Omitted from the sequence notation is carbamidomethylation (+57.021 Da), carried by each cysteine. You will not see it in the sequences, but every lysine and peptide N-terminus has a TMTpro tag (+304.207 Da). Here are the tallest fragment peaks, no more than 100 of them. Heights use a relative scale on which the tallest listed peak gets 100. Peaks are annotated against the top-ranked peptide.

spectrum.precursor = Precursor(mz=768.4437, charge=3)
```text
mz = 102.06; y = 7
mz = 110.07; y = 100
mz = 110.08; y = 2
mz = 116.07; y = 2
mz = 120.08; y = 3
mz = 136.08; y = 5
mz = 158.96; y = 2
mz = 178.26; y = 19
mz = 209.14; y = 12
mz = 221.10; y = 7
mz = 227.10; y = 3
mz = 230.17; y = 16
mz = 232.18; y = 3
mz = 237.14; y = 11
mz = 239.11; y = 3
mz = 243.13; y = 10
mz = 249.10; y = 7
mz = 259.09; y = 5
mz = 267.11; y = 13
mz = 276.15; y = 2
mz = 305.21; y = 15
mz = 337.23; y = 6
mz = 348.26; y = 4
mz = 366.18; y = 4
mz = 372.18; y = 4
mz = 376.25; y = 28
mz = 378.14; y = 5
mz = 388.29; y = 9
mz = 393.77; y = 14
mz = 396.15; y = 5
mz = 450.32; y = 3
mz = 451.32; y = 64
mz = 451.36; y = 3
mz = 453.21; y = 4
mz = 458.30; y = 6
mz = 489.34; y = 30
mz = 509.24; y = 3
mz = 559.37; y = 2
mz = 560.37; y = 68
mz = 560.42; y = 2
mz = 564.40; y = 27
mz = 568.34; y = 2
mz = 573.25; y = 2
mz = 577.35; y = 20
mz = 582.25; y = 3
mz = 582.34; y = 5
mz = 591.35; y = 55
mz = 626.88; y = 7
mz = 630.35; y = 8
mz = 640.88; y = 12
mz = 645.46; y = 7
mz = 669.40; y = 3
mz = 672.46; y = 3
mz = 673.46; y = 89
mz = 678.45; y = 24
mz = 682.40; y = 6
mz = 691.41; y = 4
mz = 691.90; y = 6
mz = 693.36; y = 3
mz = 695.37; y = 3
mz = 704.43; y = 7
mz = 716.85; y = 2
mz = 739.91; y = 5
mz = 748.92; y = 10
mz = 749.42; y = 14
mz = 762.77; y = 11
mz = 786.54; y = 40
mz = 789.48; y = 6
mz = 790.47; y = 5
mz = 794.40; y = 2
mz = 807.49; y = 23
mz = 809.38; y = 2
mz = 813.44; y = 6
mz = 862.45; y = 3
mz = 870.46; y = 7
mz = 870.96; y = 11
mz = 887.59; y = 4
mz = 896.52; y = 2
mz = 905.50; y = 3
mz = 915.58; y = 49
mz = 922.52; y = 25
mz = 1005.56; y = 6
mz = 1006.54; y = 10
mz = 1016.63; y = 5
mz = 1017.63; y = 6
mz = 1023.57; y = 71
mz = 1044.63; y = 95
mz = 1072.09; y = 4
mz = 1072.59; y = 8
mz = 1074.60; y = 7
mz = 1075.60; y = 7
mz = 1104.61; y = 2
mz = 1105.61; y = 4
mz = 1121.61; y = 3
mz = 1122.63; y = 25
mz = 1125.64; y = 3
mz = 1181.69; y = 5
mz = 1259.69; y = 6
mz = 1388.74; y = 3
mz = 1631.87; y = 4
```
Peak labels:
mz,ion
102.06,immonium E
110.07,immonium H
209.14,HV-CO internal
237.14,HV internal
239.11,EH-CO internal
243.13,LE internal
249.10,EH-H2O internal
259.09,EE internal
267.11,EH internal
305.21,intact tag
348.26,a1
366.18,EHV internal
372.18,LEE internal
376.25,b1
378.14,EEH-H2O internal
396.15,EEH internal
451.32,y1
453.21,HVTD internal
489.34,b2
509.24,LEEH internal
560.37,b3
564.40,y2
582.34,b8-H2O++
591.35,b8++
630.35,y8++
640.88,b9++
645.46,a4
673.46,b4
678.45,y3
682.40,b10-H2O++
691.41,b10++
691.90,b10++ 13C
739.91,b11-H2O++
748.92,b11++
749.42,b11++ 13C
762.77,parent-NH3+++
786.54,b5
789.48,y4-H2O
790.47,y4-NH3
807.49,y4
813.44,b12++
870.46,b13++
870.96,b13++ 13C
887.59,a6
915.58,b6
922.52,y5
1005.56,y6-H2O
1006.54,y6-NH3
1016.63,a7
1017.63,a7 13C
1023.57,y6
1044.63,b7
1105.61,y7-NH3
1122.63,y7
1181.69,b8
1259.69,y8
1388.74,y9
Best match: ALAILEEHVTDENLK [0.99]
Modified residues: only the fixed ones | Molecular formula: C90[13C]14H173N21[15N]4O32 | Error: +2.7 ppm | Bonds covered: 14 of 14 | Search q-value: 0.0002 | Source protein: Oxidoreductase-like domain-containing protein 1 (Oxld1, Q9CR10) | Residues: 172-186 | Taxon: Mus musculus | Observed mass: 2302.309 Da

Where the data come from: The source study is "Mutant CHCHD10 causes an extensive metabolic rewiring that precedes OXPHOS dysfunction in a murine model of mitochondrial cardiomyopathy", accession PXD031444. The sample was obtained from Mus musculus. Sample details: material: heart. enzyme=trypsin. Fragmentation by HCD; spectra measured on Orbitrap Fusion Lumos.